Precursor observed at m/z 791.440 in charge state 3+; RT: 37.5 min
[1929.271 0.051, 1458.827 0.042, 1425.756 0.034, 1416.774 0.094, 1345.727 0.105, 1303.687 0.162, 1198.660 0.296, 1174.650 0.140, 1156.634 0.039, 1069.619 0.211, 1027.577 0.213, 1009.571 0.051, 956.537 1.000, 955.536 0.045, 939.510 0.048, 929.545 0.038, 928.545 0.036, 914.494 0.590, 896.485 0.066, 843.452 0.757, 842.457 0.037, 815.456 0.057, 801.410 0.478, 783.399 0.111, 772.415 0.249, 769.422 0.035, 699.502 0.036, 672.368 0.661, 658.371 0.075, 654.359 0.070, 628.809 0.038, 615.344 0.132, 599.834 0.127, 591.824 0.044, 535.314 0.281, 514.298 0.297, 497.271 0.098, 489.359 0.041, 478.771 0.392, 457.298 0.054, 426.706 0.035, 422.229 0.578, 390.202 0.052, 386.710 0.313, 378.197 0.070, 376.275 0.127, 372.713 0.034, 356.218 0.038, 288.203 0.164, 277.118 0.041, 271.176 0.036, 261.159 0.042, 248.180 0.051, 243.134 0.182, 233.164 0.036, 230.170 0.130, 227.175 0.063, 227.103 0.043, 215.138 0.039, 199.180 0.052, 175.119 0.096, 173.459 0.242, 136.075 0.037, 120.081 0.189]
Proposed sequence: (tmt)-LNSNNALIEFLLEGTPEIR (confidence 99%)
Modified residues: a TMT 6/10/11-plex tag on the N-terminus; Formula: C103[13C]4H175N26[15N]O33; Protein's organism: Homo sapiens; Precursor neutral mass: 2371.298 Da
Matched peaks:
* 120.08 = Imm-F
* 175.12 = y1
* 199.18 = internal-LI-CO
* 215.14 = internal-IE-CO
* 227.10 = internal-PE
* 227.18 = internal-LI
* 230.17 = tag ion
* 233.16 = internal-FL-CO
* 243.13 = internal-IE
* 261.16 = internal-FL
* 271.18 = y2-NH3
* 277.12 = internal-EF
* 288.20 = y2
* 356.22 = internal-LIE
* 390.20 = internal-IEF
* 457.30 = b2
* 497.27 = y4-NH3
* 514.30 = y4
* 615.34 = y5
* 654.36 = y6-H2O
* 658.37 = b4
* 672.37 = y6
* 772.42 = b5
* 783.40 = y7-H2O
* 801.41 = y7
* 815.46 = a6
* 843.45 = b6
* 896.49 = y8-H2O
* 914.49 = y8
* 928.55 = a7
* 929.55 = a7 isotope
* 939.51 = b7-NH3
* 956.54 = b7
* 1009.57 = y9-H2O
* 1027.58 = y9
* 1069.62 = b8
* 1156.63 = y10-H2O
* 1174.65 = y10
* 1198.66 = b9
* 1303.69 = y11
* 1345.73 = b10
* 1416.77 = y12
* 1458.83 = b11

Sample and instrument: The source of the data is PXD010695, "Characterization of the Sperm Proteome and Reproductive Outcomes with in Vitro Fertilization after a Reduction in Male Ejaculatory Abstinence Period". In terms of species, the sample is from Homo sapiens. Conditions of this sample: material: sperm from semen; clinical group: normal. Cleaved with trypsin. Instrument and fragmentation method: Orbitrap Fusion, HCD.